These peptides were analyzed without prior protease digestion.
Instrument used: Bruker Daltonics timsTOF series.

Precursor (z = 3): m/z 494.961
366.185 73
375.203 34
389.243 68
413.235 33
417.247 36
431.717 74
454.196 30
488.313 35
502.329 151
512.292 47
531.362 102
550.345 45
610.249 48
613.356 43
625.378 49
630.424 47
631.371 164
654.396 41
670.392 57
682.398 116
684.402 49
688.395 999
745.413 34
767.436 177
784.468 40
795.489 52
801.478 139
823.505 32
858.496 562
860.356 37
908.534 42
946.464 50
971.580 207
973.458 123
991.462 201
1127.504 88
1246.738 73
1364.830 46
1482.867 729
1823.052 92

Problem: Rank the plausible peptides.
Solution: HVFKIGIGELITR
Assignment confidence: almost certain, 99%
Lower-ranked matches: none

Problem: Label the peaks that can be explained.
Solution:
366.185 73 b3-H2O
375.203 34 n/a
389.243 68 y3
413.235 33 internal IGEL
417.247 36 n/a
431.717 74 n/a
454.196 30 n/a
488.313 35 internal VFKI
502.329 151 y4
512.292 47 b4
531.362 102 n/a
550.345 45 y10(2+)
610.249 48 n/a
613.356 43 y5-H2O
625.378 49 b5
630.424 47 n/a
631.371 164 y5
654.396 41 a6
670.392 57 y6-H2O
682.398 116 b6
684.402 49 n/a
688.395 999 y6
745.413 34 n/a
767.436 177 n/a
784.468 40 n/a
795.489 52 b7
801.478 139 y7
823.505 32 n/a
858.496 562 y8
860.356 37 n/a
908.534 42 n/a
946.464 50 n/a
971.580 207 y9
973.458 123 n/a
991.462 201 n/a
1127.504 88 n/a
1246.738 73 y11
1364.830 46 n/a
1482.867 729 precursor
1823.052 92 n/a

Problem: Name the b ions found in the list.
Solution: b4, b5, b6 and b7.

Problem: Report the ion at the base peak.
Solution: Assignment for m/z 688.395: y6, i.e. the last 6 residues (GELITR), charge 1+.